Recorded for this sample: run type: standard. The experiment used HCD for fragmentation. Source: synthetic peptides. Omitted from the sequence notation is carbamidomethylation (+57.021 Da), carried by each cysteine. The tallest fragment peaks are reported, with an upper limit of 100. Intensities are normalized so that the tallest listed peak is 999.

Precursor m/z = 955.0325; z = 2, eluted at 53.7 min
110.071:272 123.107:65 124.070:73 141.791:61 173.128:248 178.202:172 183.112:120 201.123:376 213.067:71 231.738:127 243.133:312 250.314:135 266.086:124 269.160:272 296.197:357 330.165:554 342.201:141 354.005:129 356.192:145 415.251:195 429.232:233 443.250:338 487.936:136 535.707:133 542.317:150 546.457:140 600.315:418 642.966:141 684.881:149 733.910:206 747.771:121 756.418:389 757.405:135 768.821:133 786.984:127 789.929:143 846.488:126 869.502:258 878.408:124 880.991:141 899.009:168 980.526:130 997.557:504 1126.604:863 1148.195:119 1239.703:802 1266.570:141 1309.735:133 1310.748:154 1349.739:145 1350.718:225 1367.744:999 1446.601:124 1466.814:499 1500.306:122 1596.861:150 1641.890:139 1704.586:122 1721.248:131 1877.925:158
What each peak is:
110.071 → imm. H
173.128 → a2
183.112 → b2-H2O
201.123 → b2
243.133 → internal LE
269.160 → y2
296.197 → b3-H2O
330.165 → internal SLE
342.201 → internal LEV
356.192 → y3
429.232 → internal SLEV
443.250 → b4
542.317 → b5
600.315 → y5
733.910 → y12++
756.418 → y6
789.929 → y13-NH3++
869.502 → y7
980.526 → y8-NH3
997.557 → y8
1126.604 → y9
1239.703 → y10
1309.735 → b11
1310.748 → b11 M+1
1349.739 → y11-H2O
1350.718 → y11-NH3
1367.744 → y11
1466.814 → y12
Call: ISLEVQLEQLRPFSHL - 99%
Mods: none
Monoisotopic mass: 1908.0469 Da
Error: +1.9 ppm
Cleavages seen: 11 of 15